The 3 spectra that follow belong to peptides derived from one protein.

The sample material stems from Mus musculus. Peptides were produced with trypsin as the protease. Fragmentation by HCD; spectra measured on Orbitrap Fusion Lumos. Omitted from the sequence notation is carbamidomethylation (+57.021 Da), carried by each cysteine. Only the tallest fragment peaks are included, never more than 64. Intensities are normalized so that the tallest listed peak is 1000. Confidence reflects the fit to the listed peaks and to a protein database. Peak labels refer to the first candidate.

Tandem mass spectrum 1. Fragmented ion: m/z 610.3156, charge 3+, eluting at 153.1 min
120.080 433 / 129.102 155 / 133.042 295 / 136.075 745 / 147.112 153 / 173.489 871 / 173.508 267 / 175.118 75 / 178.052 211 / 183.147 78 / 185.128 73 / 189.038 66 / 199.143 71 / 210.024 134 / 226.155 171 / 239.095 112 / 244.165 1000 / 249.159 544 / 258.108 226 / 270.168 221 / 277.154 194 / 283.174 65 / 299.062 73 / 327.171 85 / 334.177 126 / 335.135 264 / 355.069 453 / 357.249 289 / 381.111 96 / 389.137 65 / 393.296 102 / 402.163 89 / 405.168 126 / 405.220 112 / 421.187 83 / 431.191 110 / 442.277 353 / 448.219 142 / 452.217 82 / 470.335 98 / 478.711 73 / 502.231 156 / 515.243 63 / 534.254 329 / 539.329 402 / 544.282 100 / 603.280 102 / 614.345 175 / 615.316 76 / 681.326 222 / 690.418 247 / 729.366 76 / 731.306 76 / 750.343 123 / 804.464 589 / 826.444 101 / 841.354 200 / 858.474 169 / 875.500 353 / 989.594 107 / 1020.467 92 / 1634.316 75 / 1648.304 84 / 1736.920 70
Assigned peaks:
y1 147.112
y2 244.165
y3 357.249
y4 470.335
y6 690.418
y7 804.464
y8 875.500
b2 277.154
b3 405.220
b4 534.254
b5 681.326
b6 841.354
y1-H2O 129.102
y2-H2O 226.155
y8-NH3 858.474
a2 249.159
internal LA 185.128
internal QE 258.108
internal GYL 334.177
internal NGY 335.135
internal NGYL 448.219
immonium F 120.080
immonium C(cam) 133.042
immonium Y 136.075
Peptide candidates:
1) YIQEFCLANGYLLPK (99%)

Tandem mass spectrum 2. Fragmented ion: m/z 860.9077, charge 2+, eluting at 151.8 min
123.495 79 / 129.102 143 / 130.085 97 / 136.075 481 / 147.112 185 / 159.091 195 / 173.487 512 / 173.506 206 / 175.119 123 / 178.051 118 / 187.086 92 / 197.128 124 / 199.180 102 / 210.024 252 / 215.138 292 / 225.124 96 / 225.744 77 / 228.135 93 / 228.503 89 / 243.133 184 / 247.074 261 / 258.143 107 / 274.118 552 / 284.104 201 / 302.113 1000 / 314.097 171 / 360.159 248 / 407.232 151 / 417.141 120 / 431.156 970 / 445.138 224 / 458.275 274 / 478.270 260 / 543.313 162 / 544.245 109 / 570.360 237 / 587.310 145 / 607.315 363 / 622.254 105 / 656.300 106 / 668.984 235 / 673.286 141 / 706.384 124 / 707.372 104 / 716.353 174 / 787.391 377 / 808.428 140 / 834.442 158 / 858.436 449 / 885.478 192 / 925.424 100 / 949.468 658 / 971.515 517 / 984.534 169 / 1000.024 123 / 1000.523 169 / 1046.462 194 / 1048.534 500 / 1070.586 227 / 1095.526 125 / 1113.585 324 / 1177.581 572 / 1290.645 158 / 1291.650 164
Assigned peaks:
y1 147.112
y3 407.232
y4 478.270
y5 607.315
y6 706.384
y7 834.442
y8 949.468
y9 1048.534
y10 1177.581
y11 1290.645
b2 302.113
b3 431.156
b4 544.245
b5 673.286
y1-H2O 129.102
y1-NH3 130.085
y5-CH4SO 543.313
y9-CH4SO 984.534
y10-CH4SO 1113.585
b2-H2O 284.104
a2 274.118
internal EI-CO 215.138
internal EI-H2O 225.124
internal QV 228.135
internal EI 243.133
immonium W 159.091
y11+i 1291.650
Peptide candidates:
1) DWEIEVDQVEAM[Oxidation]IK (99%)
Further peaks fit a co-eluting peptide: DMLYQVLAAEEPSVR, charge 2, m/z 860.93; its peaks: y1 175.119, b2 247.074, b3 360.159, y4 458.275, y7 787.391, y8 858.436, y9 971.515, y10 1070.586

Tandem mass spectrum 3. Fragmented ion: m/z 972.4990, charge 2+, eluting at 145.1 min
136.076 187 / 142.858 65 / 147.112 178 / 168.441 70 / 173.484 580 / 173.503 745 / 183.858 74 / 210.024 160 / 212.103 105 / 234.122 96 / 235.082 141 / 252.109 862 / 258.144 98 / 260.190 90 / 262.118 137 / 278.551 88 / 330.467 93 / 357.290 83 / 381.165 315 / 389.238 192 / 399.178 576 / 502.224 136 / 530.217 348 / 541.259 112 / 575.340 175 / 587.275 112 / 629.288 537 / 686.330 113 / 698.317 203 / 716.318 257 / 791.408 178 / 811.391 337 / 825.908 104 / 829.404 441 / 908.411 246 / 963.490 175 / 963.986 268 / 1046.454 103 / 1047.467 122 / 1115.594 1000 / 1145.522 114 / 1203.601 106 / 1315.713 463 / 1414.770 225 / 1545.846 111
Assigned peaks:
y1 147.112
y3 389.238
y5 575.340
y7 791.408
y10 1115.594
y12 1315.713
y13 1414.770
b2 252.109
b3 399.178
b4 530.217
b5 629.288
b6 716.318
b7 829.404
y2-H2O 258.144
b2-NH3 235.082
b3-H2O 381.165
b6-H2O 698.317
b7-H2O 811.391
b15-H2O^2 825.908
a4 502.224
precursor-H2O^2 963.490
precursor-NH3^2 963.986
internal PN 212.103
internal NF-CO 234.122
internal NF 262.118
internal PNITD 541.259
Peptide candidates:
1) HNFMVSLPNITDSVIEK (99%)

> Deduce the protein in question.
Interferon-inducible GTPase 1 (Iigp1, Q9QZ85).

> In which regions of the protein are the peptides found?
HNFMVSLPNITDSVIEK (257-273), DWEIEVDQVEAMIK (333-346), YIQEFCLANGYLLPK (366-380).

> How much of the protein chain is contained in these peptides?
Sequence coverage is 11% (46 of 413 residues).